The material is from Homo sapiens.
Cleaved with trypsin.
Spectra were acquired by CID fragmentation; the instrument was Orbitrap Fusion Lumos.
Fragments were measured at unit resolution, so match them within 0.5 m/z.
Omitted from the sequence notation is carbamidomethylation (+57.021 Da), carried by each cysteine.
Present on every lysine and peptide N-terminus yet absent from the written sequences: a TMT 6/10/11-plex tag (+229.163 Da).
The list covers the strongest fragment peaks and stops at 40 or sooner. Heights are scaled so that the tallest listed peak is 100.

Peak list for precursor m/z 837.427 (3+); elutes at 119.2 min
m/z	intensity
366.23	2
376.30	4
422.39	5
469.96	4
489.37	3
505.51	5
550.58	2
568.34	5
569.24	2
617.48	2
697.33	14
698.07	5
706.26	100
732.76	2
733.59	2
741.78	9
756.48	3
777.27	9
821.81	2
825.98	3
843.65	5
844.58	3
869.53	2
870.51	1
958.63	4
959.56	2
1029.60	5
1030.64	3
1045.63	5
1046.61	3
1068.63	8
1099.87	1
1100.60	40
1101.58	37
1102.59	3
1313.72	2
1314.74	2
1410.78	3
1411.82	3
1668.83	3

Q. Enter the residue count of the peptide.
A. 18 residues in total.

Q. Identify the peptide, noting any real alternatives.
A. YYAELCAPPGNSDPEQLK
Match probability: 99%

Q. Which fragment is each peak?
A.
ion	m/z
y1	376.30
y2	489.37
y3	617.48
y5	843.65
y5^2	422.39
y6	958.63
y7	1045.63
y10	1313.72
y11	1410.78
y11^2	706.26
y12^2	741.78
b4	756.48
b5	869.53
b6	1029.60
b7	1100.60
b11^2	733.59
b12^2	777.27
y11-NH3^2 or y11-H2O^2	697.33
y5+i	844.58
b5+i	870.51
y6+i	959.56
b6+i	1030.64
y7+i	1046.61
y10+i	1314.74
y11+i	1411.82

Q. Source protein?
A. Phosphopentomutase (PGM2, Q96G03), residues 568 to 585.

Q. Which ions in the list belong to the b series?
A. b4, b5, b6, b7, b11 and b12.

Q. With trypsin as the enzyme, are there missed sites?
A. No site was missed.

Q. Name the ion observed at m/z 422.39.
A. m/z 422.39 is assigned as y5^2, that is, the last 5 residues (PEQLK), charge 2+.